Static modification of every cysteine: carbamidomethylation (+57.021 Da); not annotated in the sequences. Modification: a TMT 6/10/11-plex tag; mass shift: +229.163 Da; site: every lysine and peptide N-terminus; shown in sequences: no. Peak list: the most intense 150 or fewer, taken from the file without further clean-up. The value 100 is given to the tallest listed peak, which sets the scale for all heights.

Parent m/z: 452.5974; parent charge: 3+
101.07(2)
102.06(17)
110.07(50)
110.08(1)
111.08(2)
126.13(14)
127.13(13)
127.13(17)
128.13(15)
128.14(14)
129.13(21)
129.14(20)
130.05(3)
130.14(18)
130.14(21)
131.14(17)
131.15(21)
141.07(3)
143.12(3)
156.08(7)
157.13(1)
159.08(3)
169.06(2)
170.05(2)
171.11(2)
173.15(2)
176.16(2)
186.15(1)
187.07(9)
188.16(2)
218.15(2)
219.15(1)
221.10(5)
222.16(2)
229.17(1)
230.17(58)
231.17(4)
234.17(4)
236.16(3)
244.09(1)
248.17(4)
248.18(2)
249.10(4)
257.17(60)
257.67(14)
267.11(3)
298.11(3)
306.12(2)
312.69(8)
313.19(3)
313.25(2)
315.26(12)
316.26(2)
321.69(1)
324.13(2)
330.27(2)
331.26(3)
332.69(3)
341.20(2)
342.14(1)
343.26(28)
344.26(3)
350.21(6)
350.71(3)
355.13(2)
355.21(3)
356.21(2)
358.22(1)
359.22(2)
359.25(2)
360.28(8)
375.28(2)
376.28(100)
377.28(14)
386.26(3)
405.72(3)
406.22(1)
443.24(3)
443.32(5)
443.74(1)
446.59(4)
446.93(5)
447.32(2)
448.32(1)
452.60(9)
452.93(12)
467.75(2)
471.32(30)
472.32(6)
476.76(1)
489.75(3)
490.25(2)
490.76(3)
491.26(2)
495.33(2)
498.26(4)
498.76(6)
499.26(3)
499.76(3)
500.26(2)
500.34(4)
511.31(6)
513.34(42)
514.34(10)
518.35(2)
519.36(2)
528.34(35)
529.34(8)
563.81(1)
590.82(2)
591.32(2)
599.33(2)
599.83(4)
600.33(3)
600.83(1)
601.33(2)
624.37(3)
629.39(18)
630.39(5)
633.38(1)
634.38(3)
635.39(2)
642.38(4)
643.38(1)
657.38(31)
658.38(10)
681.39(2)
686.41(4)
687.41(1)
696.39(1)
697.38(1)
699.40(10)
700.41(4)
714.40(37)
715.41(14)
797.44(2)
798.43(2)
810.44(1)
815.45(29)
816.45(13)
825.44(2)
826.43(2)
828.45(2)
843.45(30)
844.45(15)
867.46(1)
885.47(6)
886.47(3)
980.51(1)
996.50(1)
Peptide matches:
  LQGEGEHK, high, 99%
PTMs: only the fixed ones
Calculated mass: 1354.7611 Da
Explained intensity: 89%
Protein match: DNA topoisomerase 3 (topB, B8FZ29)
Location: 661-668
Precursor neutral mass: 1354.770 Da
Peak labels: 101.07 (imm. Q), 102.06 (imm. E), 110.07 (imm. H), 111.08 (imm. H isotope), 126.13 (reporter), 127.13 (reporter), 127.13 (reporter), 128.13 (reporter), 128.14 (reporter), 129.13 (reporter), 129.14 (reporter), 130.14 (reporter), 130.14 (reporter), 131.14 (reporter), 131.15 (reporter), 159.08 (internal GE-CO), 169.06 (internal GE-H2O), 187.07 (internal GE), 230.17 (cleaved tag), 231.17 (cleaved tag isotope), 244.09 (internal GEG), 249.10 (internal EH-H2O), 257.17 (y2 2+), 257.67 (y2 2+ isotope), 267.11 (internal EH), 306.12 (internal GEH-H2O), 312.69 (y3-H2O 2+), 313.19 (y3-H2O 2+ isotope), 315.26 (a1), 316.26 (a1 isotope), 321.69 (y3 2+), 324.13 (internal GEH), 341.20 (y4-H2O 2+), 343.26 (b1), 344.26 (b1 isotope), 350.21 (y4 2+), 350.71 (y4 2+ isotope), 359.25 (y1-NH3), 376.28 (y1), 377.28 (y1 isotope), 405.72 (y5-H2O 2+), 406.22 (y5-H2O 2+ isotope), 443.24 (y6 2+), 443.32 (a2), 443.74 (y6 2+ isotope), 446.59 (precursor-H2O 3+), 446.93 (precursor-H2O 3+ isotope), 452.60 (precursor 3+), 452.93 (precursor 3+ isotope), 471.32 (b2), 472.32 (b2 isotope), 495.33 (y2-H2O), 498.26 (y7-H2O 2+), 498.76 (y7-NH3 2+), 499.26 (y7-NH3 2+ isotope), 499.76 (y7-NH3 2+ 2nd isotope), 500.26 (y7-NH3 2+ 3rd isotope), 500.34 (a3), 511.31 (b3-NH3), 513.34 (y2), 514.34 (y2 isotope), 528.34 (b3), 529.34 (b3 isotope), 624.37 (y3-H2O), 629.39 (a4), 630.39 (a4 isotope), 642.38 (y3), 643.38 (y3 isotope), 657.38 (b4), 658.38 (b4 isotope), 681.39 (y4-H2O), 686.41 (a5), 687.41 (a5 isotope), 696.39 (b5-H2O), 697.38 (b5-NH3), 699.40 (y4), 700.41 (y4 isotope), 714.40 (b5), 715.41 (b5 isotope), 810.44 (y5-H2O), 815.45 (a6), 816.45 (a6 isotope), 825.44 (b6-H2O), 828.45 (y5), 843.45 (b6), 844.45 (b6 isotope), 867.46 (y6-H2O), 885.47 (y6), 886.47 (y6 isotope), 980.51 (b7), 996.50 (y7-NH3)

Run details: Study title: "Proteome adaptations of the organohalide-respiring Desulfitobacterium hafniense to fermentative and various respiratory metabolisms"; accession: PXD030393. This sample is of Desulfitobacterium hafniense DCB-2 origin. Sample details: strain: DCB-2; material: cells; extract: OFF-Gel peptide fraction; fraction: 06. The proteins had been digested by trypsin. MS/MS on Orbitrap Fusion Lumos, fragmentation by HCD.